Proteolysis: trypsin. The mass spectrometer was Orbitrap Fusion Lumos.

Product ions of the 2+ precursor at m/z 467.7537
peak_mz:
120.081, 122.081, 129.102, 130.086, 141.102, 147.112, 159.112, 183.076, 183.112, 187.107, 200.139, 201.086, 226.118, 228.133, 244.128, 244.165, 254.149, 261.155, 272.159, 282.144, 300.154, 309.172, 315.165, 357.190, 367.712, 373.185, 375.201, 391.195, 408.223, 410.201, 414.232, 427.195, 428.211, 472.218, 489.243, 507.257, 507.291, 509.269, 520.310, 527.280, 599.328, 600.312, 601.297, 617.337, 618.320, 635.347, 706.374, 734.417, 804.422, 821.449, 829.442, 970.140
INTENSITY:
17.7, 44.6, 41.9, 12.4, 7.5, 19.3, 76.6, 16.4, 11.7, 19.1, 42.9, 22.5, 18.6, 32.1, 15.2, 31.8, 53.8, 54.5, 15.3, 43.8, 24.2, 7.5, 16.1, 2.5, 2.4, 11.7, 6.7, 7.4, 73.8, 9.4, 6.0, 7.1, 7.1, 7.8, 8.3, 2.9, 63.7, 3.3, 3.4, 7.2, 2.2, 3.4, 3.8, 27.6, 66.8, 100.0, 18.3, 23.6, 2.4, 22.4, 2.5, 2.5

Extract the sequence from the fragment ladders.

Taking the precursor at m/z 467.7537 with its charge of 2+, we get a neutral mass of 933.493 Da.

y series (read from the C-terminus; start 19.018, water plus a proton):
y1 147.112: +128.094 = K
y2 261.155: +114.043 = N
y3 408.223: +147.068 = F
y4 507.291: +99.068 = V
y5 635.347: +128.056 = Q
y6 734.417: +99.070 = V
y7 821.449: +87.032 = S
Last y ion to MH+: 113.05 = A with the terminal +42.01

With a proton (1.007) as the starting point, the b ladder from the N-terminus reads:
b2 201.086: +200.079 = a mass that would fit A + E, or C + P
b3 300.154: +99.068 = V
b4 428.211: +128.057 = Q
b5 527.280: +99.069 = V
MH+ minus water minus the last b ion: 389.21 = an open gap

Record: peptide (ac)-ASVQVFNK, matched; mass 933.492 Da, calculated.

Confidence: 99%
Annotation: y(1) (147.112), y(2) (261.155), y(3) (408.223), y(4) (507.291), y(4)++ (254.149), y(5) (635.347), y(6) (734.417), y(6)++ (367.712), y(7) (821.449), b(2) (201.086), b(3) (300.154), b(4) (428.211), b(5) (527.280), y(1)-H2O (129.102), y(1)-NH3 (130.086), y(2)-NH3 (244.128), y(3)-NH3 (391.195), y(5)-NH3 (618.320), y(7)-NH3 (804.422), b(2)-H2O (183.076), b(3)-H2O (282.144), b(4)-H2O (410.201), b(5)-H2O (509.269), a(3) (272.159), int(SV-CO) (159.112), int(SV) (187.107), int(VQ-CO) (200.139), int(VQ) (228.133), int(SVQ) (315.165), int(QVF) (375.201), int(SVQV) (414.232), int(QVFN) (489.243), imm. F (120.081)